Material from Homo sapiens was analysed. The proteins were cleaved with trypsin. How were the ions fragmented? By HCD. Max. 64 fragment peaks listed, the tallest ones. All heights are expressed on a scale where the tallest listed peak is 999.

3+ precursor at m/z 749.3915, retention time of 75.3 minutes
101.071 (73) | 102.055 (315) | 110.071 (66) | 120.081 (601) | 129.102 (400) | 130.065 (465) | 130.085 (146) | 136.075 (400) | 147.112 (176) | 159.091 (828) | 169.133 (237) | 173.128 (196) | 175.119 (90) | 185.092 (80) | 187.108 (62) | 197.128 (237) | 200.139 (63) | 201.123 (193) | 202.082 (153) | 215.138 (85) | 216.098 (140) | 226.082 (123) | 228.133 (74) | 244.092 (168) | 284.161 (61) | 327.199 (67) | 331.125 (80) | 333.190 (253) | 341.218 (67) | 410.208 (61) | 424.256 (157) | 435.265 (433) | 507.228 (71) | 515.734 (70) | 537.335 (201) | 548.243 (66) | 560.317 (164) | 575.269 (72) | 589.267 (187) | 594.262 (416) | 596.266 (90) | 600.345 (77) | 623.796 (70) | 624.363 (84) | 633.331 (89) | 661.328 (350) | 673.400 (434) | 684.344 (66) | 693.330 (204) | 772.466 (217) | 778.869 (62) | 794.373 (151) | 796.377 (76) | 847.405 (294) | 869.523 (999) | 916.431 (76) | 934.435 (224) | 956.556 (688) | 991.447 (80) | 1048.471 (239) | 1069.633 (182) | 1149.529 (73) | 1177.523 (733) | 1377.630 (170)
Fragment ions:
* 147.112 = y1 +K
* 333.190 = y2 +W
* 560.317 = y4 +NL
* 673.400 = y5 +L
* 772.466 = y6 +V
* 869.523 = y7 +P
* 435.265 = y7^2
* 956.556 = y8 +S
* 1069.633 = y9 +L
* 548.243 = b4
* 661.328 = b5 +I
* 847.405 = b6 +W
* 934.435 = b7 +S
* 1048.471 = b8 +N
* 1177.523 = b9 +E
* 589.267 = b9^2
* 1377.630 = b11 +LS
* 129.102 = y1-H2O
* 130.085 = y1-NH3
* 916.431 = b7-H2O
* 515.734 = b8-H2O^2
* 778.869 = b13-NH3^2
* 633.331 = a5
* 1149.529 = a9
* 169.133 = int. PV-CO
* 173.128 = int. LS-CO
* 185.092 = int. SP
* 197.128 = int. PV
* 200.139 = int. LN-CO
* 201.123 = int. LS
* 202.082 = int. SN
* 216.098 = int. NE-CO
* 226.082 = int. NE-H2O
* 228.133 = int. LN
* 244.092 = int. NE
* 284.161 = int. SPV
* 327.199 = int. VLN
* 331.125 = int. SNE
* 341.218 = int. LNL
* 424.256 = int. PVLN
* 537.335 = int. PVLNL
* 102.055 = immonium E
* 120.081 = immonium F
* 159.091 = immonium W
ID: FDREIWSNELSPVLNLWK, 0.99
PTMs: none; Molecular formula: C105H156N26O29; Error: -0.2 ppm; Explained intensity: 80%; Backbone bonds with an ion: 13 of 17; Taxon: Homo sapiens; Precursor neutral mass: 2245.153 Da